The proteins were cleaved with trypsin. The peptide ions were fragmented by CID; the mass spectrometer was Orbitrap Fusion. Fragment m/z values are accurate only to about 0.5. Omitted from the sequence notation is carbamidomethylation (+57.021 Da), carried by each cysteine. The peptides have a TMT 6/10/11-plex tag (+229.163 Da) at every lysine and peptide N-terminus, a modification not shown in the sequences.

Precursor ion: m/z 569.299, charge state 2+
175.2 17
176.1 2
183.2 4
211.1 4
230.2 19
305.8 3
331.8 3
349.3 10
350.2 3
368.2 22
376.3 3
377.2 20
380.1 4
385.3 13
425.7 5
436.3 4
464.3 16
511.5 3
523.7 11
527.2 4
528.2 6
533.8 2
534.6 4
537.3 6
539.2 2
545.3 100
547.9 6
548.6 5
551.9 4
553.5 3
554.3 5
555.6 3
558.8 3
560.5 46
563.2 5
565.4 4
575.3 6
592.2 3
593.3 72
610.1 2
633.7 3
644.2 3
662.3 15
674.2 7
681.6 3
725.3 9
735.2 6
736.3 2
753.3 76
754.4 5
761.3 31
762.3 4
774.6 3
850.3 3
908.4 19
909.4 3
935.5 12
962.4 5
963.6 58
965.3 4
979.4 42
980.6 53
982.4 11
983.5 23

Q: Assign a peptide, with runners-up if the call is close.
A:
1. FSECPLR, firm, 99%

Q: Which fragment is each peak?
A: {"175.2": "y1", "385.3": "y3", "545.3": "y4", "761.3": "y6", "377.2": "b1", "464.3": "b2", "593.3": "b3", "753.3": "b4", "850.3": "b5", "963.6": "b6", "368.2": "y3-NH3", "528.2": "y4-NH3", "575.3": "b3-H2O", "349.3": "a1", "436.3": "a2", "565.4": "a3", "725.3": "a4", "935.5": "a6", "560.5": "precursor-H2O++", "754.4": "b4 M+1", "762.3": "y6 M+1"}

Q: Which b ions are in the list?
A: b1, b2, b3, b4, b5 and b6.

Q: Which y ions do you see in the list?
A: y1, y3, y4 and y6.

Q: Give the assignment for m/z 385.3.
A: Peak m/z 385.3 -> y3: the last 3 residues (PLR), charge 1+.